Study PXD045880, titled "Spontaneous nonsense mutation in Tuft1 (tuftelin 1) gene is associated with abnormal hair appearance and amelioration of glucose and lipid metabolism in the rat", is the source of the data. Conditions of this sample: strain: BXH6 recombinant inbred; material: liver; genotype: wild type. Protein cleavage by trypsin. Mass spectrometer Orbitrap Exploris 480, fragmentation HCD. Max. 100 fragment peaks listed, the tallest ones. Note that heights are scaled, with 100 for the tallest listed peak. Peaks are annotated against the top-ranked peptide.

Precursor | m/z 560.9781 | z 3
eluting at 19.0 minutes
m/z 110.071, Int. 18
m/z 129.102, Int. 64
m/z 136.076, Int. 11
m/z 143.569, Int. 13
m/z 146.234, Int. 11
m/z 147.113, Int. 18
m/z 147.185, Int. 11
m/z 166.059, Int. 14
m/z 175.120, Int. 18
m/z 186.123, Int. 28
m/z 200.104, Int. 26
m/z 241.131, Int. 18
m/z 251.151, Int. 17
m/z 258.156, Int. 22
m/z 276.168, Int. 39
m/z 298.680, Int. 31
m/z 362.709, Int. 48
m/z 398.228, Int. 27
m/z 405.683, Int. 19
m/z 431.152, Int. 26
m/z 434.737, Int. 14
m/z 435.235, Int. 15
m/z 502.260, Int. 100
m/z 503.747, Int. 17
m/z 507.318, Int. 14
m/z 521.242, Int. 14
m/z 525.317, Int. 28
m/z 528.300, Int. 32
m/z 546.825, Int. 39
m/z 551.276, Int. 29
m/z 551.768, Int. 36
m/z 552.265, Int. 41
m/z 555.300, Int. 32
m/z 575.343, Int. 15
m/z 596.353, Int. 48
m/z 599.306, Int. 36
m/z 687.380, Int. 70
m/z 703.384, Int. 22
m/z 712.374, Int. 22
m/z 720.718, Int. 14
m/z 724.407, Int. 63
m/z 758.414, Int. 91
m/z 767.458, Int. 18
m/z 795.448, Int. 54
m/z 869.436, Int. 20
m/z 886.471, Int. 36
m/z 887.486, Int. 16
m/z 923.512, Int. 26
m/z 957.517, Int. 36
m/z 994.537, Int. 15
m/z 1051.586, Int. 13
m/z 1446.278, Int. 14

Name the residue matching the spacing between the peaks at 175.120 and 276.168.
Peak-to-peak difference 101.048; matches threonine (T), residue mass 101.048.

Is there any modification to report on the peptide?
No, nothing to report.

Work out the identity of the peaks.
175.12 y1 | 186.12 int. GK | 200.10 int. AQ | 241.13 b2-17 | 258.16 b2 | 276.17 y2 | 298.68 b6(2+) | 362.71 b7(2+) | 398.23 b8(2+) | 434.74 y8-18(2+) | 435.24 y8-17(2+) | 502.26 y4 | 525.32 b5 | 555.30 precursor-17(3+) | 596.35 b6 | 687.38 y6 | 703.38 b14(2+) | 712.37 y14(2+) | 724.41 b7 | 758.41 y7 | 767.46 a8 | 795.45 b8 | 869.44 y8-17 | 886.47 y8 | 923.51 b9 | 957.52 y9 | 994.54 b10

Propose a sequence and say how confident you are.
TRPVAAQAQAGKPETR [0.99]

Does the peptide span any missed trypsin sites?
No.